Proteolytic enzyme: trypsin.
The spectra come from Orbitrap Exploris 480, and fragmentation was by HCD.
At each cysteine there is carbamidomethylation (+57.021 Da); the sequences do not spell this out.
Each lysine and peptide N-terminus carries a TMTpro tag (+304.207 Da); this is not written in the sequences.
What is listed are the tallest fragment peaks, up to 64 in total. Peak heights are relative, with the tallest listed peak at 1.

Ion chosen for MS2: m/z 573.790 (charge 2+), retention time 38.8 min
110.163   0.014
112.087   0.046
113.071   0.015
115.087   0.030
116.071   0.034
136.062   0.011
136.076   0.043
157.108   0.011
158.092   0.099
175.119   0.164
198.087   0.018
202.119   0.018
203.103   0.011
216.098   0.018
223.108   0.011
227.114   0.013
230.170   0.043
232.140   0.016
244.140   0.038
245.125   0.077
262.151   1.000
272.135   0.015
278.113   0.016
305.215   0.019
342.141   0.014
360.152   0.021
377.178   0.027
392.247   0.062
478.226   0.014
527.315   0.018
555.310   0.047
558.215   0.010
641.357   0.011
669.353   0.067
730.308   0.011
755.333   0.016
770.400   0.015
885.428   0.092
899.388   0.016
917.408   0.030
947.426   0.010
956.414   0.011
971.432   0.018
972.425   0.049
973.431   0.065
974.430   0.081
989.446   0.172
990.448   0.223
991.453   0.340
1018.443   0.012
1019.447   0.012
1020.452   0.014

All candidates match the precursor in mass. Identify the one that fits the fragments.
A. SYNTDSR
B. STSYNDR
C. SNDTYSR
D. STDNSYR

A; SYNTDSR. Matching b and y ions: 10 for A, 3 for B, 5 for C and 3 for D.

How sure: high
Annotation:
175.12,y1
262.15,y2
377.18,y3
478.23,y4
755.33,y6
392.25,b1
555.31,b2
669.35,b3
770.40,b4
885.43,b5
157.11,y1-H2O
158.09,y1-NH3
244.14,y2-H2O
245.13,y2-NH3
360.15,y3-NH3
527.32,a2
641.36,a3
198.09,int NT-H2O
216.10,int NT
278.11,int YN
112.09,imm R-NH3
136.08,imm Y
305.22,intact tag